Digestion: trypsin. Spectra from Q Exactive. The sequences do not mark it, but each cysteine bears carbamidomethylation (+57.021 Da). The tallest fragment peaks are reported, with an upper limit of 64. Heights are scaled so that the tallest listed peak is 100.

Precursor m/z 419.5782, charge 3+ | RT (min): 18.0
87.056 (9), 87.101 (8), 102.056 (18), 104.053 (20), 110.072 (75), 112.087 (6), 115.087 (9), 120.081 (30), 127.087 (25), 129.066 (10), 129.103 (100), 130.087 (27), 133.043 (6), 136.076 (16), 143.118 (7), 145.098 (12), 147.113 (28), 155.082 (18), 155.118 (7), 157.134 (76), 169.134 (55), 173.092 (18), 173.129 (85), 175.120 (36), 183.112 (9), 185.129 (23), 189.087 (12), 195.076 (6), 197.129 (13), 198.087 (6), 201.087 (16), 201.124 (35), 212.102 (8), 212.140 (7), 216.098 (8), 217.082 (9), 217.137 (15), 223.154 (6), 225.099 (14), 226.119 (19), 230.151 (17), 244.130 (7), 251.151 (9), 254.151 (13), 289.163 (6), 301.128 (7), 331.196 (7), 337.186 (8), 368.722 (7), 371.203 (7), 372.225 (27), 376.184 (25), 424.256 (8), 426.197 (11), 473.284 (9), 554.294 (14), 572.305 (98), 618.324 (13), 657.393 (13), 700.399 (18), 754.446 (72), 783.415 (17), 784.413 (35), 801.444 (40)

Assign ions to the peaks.
129.10 -> y1-H2O | 130.09 -> y1-NH3 | 147.11 -> y1 | 157.13 -> a2 | 185.13 -> b2 | 244.13 -> y2-H2O | 254.15 -> internal PVG | 376.18 -> y4 | 426.20 -> internal PVGGD | 554.29 -> y6-H2O | 572.31 -> y6 | 700.40 -> y7 | 801.44 -> y8

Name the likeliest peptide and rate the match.
  ALATVTKPVGGDK | 0.99

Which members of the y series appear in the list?
y1, y4, y6, y7 and y8.

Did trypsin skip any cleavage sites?
Zero.